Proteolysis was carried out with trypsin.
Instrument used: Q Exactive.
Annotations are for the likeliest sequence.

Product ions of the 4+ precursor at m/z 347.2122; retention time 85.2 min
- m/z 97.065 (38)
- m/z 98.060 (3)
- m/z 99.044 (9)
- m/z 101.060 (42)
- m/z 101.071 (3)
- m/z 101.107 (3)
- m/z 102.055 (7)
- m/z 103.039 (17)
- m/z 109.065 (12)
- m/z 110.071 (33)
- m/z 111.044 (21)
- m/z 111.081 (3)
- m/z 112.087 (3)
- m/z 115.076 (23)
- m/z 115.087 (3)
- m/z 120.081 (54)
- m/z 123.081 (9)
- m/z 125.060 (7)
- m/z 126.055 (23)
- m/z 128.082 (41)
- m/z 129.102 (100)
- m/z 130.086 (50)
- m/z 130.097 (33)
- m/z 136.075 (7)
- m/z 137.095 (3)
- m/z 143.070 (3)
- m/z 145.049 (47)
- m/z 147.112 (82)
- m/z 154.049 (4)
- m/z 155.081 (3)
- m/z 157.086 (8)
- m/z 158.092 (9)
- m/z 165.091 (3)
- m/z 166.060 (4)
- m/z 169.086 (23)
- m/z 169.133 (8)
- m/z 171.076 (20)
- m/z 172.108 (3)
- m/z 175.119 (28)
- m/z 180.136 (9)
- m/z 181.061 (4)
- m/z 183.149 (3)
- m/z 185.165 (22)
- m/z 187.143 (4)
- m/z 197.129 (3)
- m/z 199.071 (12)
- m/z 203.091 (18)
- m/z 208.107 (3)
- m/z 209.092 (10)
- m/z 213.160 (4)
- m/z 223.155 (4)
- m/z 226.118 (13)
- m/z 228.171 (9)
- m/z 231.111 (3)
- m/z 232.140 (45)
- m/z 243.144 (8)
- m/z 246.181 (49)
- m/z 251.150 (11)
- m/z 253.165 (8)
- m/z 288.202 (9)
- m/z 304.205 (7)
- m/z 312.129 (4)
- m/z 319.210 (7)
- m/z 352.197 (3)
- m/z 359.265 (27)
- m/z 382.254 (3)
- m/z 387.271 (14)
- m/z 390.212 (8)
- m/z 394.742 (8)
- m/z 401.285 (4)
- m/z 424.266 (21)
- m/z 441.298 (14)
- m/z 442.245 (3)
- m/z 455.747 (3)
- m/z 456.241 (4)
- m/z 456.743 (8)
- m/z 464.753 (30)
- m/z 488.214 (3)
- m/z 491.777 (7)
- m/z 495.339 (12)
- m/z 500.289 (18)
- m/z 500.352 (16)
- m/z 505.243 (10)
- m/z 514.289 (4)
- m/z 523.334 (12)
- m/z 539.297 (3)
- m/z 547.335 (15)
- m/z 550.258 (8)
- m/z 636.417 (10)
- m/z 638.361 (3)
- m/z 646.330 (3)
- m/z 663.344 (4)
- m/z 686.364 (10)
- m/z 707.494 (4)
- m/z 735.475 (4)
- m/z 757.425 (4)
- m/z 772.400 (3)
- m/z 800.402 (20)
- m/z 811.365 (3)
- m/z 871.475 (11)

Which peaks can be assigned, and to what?
mz,ion
147.112,y1 +K
246.181,y2 +V
359.265,y3 +L
180.136,y3++
441.298,y8++
243.144,b2 +KN
390.212,b3 +F
505.243,b4 +D
871.475,b7 +LRP
464.753,b8++ +G
514.289,b9++ +V
129.102,y1-H2O
130.086,y1-NH3
228.171,y2-H2O
226.118,b2-NH3
488.214,b4-NH3
455.747,b8-H2O++
456.241,b8-NH3++
101.107,a1
424.266,internal LRPG
112.087,immonium R-NH3
120.081,immonium F

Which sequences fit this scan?
* KNFDLRPGVLVK (prob. 99%)

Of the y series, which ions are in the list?
y1, y2, y3 and y8.

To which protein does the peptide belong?
S-adenosylmethionine synthase 2 (SAM2, P19358), residues 340 to 351; the same sequence is also encoded elsewhere (other genes: 1).

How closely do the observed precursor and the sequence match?
m/z calculated: 347.2120. Resulting error: +0.4 ppm.

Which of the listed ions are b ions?
b2, b3, b4, b7, b8 and b9.